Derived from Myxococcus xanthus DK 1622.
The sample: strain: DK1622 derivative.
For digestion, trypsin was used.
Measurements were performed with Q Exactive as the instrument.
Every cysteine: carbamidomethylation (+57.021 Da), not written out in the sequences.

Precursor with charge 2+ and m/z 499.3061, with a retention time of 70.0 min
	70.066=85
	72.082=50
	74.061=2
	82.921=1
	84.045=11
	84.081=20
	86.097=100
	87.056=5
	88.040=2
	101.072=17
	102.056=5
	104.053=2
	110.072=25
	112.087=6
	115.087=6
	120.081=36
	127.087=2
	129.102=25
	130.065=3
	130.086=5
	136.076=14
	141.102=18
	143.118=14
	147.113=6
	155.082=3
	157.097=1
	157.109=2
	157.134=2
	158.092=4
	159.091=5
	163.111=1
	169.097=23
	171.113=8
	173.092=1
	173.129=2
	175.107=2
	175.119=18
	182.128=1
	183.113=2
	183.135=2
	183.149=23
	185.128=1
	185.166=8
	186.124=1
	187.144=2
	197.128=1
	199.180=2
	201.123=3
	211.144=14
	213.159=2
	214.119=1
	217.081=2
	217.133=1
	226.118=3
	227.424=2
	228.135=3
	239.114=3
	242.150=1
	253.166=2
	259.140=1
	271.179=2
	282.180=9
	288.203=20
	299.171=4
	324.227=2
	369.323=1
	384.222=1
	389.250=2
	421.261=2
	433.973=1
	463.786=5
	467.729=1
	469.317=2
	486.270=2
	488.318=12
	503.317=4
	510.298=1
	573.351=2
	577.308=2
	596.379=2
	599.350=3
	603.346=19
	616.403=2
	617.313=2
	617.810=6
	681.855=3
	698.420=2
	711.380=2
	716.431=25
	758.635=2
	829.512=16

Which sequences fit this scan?
APLLDVLTR, probability 99%

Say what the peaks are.
70.066 (imm P), 72.082 (imm V), 74.061 (imm T), 86.097 (imm L/I), 88.040 (imm D), 112.087 (imm R-NH3), 141.102 (a2), 157.109 (y1-H2O), 158.092 (y1-NH3), 169.097 (b2), 175.119 (y1), 183.149 (PL-CO internal), 185.166 (VL-CO internal), 211.144 (PL internal), 213.159 (VL internal), 259.140 (y2-NH3), 282.180 (b3), 324.227 (PLL internal), 389.250 (y3), 463.786 (y8^2), 488.318 (y4), 510.298 (b5), 603.346 (y5), 698.420 (y6-H2O), 716.431 (y6), 829.512 (y7)